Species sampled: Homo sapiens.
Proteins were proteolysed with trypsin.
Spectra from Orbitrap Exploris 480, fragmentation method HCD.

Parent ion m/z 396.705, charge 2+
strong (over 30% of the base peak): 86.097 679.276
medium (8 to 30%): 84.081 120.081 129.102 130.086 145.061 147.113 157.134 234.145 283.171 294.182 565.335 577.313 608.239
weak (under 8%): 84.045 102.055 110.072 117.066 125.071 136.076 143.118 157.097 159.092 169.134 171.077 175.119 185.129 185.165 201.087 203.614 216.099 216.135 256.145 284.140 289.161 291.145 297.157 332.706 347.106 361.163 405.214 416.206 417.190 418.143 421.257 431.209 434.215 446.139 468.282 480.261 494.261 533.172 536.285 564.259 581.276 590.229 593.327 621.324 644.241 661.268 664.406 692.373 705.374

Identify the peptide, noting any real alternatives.
1) SGAPWFK, high

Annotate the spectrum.
y1 147.113, y2 294.182, y3 480.261, y4 577.313, y4^2 289.161, y6 705.374, b2 145.061, b3 216.099, y1-H2O 129.102, y1-NH3 130.086, a2 117.066, internal-PWF 431.209, immonium K-NH3 84.081, immonium F 120.081, immonium W 159.092

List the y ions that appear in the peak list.
y1, y2, y3, y4 and y6.

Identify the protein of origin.
Nexilin (NEXN, Q0ZGT2), residues 579 to 585.

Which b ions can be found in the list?
b2 and b3.

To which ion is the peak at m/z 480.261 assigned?
The annotation at m/z 480.261 is y3, which stands for the last 3 residues (WFK), charge 1+.